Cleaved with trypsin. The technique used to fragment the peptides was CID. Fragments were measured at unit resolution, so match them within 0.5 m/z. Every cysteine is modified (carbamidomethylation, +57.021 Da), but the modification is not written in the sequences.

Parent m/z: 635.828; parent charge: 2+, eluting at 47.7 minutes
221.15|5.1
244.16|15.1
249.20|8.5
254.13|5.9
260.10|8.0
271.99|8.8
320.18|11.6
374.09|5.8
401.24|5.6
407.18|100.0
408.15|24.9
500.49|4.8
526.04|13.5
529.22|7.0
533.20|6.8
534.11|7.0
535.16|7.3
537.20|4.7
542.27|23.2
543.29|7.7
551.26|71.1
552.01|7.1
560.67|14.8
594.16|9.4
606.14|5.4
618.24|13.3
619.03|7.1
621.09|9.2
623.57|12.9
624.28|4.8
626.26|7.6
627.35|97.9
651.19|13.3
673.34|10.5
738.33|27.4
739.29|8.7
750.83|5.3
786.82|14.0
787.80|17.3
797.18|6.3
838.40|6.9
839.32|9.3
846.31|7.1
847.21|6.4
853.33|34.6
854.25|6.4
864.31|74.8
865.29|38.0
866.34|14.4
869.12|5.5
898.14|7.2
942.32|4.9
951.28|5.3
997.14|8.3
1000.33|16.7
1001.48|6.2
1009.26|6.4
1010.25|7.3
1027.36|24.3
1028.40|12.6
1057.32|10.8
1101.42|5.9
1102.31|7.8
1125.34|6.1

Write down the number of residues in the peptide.
Its length is 11 residues.

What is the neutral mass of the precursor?
That works out to 1269.641 Da: (m/z − 1.00728) × 2.

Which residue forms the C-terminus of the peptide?
K = lysine.

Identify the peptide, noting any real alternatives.
GYVLTCVAYPK, 0.98

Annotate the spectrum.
{"y3+": 407.18, "b8+": 864.31, "b8+ M+1": 865.29, "y3+ M+1": 408.15, "b9+": 1027.36, "y2+": 244.16, "y9++": 526.04, "b9+ M+1": 1028.40, "b3+": 320.18, "b8-H2O+": 846.31, "b5+": 534.11, "y7+": 838.40, "b2+": 221.15}

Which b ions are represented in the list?
b2, b3, b5, b8 and b9.

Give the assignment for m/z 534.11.
You are looking at b5+ at m/z 534.11, which corresponds to the first 5 residues (GYVLT), charge 1+.